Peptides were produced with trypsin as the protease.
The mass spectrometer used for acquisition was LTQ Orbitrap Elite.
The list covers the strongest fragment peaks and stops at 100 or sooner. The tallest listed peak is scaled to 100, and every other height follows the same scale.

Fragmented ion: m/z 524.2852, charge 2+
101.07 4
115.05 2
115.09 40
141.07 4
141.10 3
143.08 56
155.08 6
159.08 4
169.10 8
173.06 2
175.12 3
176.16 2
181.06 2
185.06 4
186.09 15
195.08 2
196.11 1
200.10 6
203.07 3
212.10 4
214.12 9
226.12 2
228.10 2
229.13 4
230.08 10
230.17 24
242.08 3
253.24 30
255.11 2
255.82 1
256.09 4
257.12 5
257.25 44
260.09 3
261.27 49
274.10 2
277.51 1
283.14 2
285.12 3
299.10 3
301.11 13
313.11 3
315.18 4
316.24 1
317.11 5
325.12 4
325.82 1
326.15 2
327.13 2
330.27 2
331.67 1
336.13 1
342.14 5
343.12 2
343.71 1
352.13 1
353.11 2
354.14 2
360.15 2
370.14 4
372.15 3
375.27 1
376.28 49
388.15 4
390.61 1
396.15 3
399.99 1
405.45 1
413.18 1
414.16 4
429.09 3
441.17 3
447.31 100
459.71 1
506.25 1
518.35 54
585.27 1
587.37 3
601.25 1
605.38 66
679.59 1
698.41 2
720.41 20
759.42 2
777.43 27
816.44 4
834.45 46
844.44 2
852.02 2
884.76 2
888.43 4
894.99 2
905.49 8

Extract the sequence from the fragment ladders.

The neutral mass calculated from the precursor m/z 524.2852 and charge 2+ is 1046.556 Da.

The y ladder begins at 19.018 (water plus a proton) and is read from the C-terminus:
y1 376.28: +357.26 = K(+229.16)
y2 447.31: +71.03 = A
y3 518.35: +71.04 = A
y4 605.38: +87.03 = S
y5 720.41: +115.03 = D
y6 777.43: +57.02 = G
y7 834.45: +57.02 = G
y8 905.49: +71.04 = A
Between the last y ion and the whole peptide (MH+): 142.07 = perhaps A + A

In the b series, reading runs from the N-terminus and begins at a proton (1.007):
b2 143.08: +142.07 = perhaps A + A
b3 214.12: +71.04 = A
b? 601.25: +387.13 = residues left unassigned
Mass difference, last b ion to MH+ minus H2O: 428.30 = possibly A + K(+229.16)

What the steps support is <gap 142.07>AGGDSAAK[TMT6plex]; they leave the rest open.

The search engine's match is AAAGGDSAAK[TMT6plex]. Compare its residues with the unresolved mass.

AA weighs 142.074, for the gap of 142.07.
Whole peptide: calculated 1046.556 Da, measured 1046.556.

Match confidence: confident, 99%
Peaks accounted for: 115.05 is int GG, 115.09 is a2, 141.07 is int SA-18, 143.08 is b2, 159.08 is int SA, 173.06 is int GD, 185.06 is int DS-18, 186.09 is int AGG, 196.11 is b3-18, 200.10 is int AAG, 203.07 is int DS, 214.12 is b3, 230.08 is int GGD, 230.17 is whole tag, 242.08 is int GDS-18, 256.09 is int DSA-18, 257.12 is int AAGG, 260.09 is int GDS, 274.10 is int DSA, 301.11 is int AGGD, 317.11 is int GGDS, 376.28 is y1, 447.31 is y2, 518.35 is y3, 587.37 is y4-18, 601.25 is b8, 605.38 is y4, 720.41 is y5, 759.42 is y6-18, 777.43 is y6, 816.44 is y7-18, 834.45 is y7, 905.49 is y8